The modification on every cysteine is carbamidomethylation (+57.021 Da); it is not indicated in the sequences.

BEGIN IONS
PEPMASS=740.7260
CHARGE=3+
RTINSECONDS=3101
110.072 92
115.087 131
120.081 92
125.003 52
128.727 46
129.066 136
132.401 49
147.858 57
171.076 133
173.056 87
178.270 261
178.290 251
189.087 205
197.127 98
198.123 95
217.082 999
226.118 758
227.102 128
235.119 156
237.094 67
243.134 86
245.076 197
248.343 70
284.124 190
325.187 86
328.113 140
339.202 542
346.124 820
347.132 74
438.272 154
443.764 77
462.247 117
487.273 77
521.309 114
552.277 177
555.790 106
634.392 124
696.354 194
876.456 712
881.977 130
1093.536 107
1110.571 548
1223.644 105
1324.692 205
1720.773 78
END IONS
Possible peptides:
- TDELPQLVTLPHPNLHGPEI [90%]
Modifications: none
Molecular formula: C100H158N26O31
Calculated monoisotopic mass: 2219.1586 Da
Error: -1.1 ppm
Explained intensity: 76%
Backbone bonds with an ion: 7 of 19
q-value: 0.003
Source protein: Fibronectin (FN1, P02751)
Protein positions: 2082-2101
Neutral mass: 2219.156 Da
Termini: one end was not made by the enzyme
Order not shown by the fragments: T1-D2, L4-V8, P11-H12, P13-L15, H16-I20
Annotated peaks:
ion	m/z
immonium H	110.072
a2	189.087
int PQ-CO	198.123
b2	217.082
int PQ	226.118
int PE	227.102
int PH	235.119
y2-H2O	243.134
int DE	245.076
int GPE	284.124
int PNL	325.187
b3-H2O	328.113
int LPQ	339.202
b3	346.124
int PQLV	438.272
int HPNL	462.247
y5	552.277
y10++	555.790
int PHPNLH	696.354
y8	876.456
y10-NH3	1093.536
y10	1110.571
y11	1223.644
y12	1324.692

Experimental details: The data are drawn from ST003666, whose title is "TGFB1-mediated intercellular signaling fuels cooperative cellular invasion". Taxonomy: Homo sapiens. Proteolytic enzyme: trypsin. Instrument: Thermo Orbitrap Fusion Lumos Tribrid, HCD.